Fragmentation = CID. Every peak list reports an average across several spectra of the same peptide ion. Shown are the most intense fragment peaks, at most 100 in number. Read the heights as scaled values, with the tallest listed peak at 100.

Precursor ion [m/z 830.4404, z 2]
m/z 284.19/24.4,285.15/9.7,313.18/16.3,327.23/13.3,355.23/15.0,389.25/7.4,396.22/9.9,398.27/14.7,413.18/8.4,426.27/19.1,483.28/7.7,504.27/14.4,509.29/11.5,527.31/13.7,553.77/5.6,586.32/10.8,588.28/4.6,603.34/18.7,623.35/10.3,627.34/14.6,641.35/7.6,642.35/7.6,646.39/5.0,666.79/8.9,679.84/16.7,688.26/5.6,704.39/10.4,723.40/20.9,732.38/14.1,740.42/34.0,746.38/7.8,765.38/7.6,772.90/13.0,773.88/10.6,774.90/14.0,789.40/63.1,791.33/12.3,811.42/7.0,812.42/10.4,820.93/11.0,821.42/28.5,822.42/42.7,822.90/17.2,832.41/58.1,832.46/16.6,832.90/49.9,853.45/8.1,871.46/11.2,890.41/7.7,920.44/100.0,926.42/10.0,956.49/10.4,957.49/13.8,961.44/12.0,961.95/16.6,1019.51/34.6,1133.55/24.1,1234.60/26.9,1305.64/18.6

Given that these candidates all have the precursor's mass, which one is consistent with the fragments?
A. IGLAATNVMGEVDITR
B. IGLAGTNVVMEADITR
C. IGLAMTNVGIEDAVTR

A, sequence IGLAATNVMGEVDITR. b and y ion matches: 18 for A, 8 for B and 4 for C.

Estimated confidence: 99%
Peak annotations: 284.19 (b3); 313.18 (internal GLAA); 327.23 (a4); 355.23 (b4); 389.25 (y3); 398.27 (a5); 426.27 (b5); 504.27 (y4); 509.29 (b6-H2O); 527.31 (b6); 586.32 (y5-NH3); 603.34 (y5); 623.35 (b7-H2O); 641.35 (b7); 679.84 (y13-H2O++); 723.40 (b8-NH3); 732.38 (y6); 740.42 (b8); 765.38 (y15-NH3++); 773.88 (y15++); 789.40 (y7); 821.42 (parent-H2O++); 853.45 (b9-H2O); 871.46 (b9); 920.44 (y8); 1019.51 (y9); 1133.55 (y10); 1234.60 (y11); 1305.64 (y12)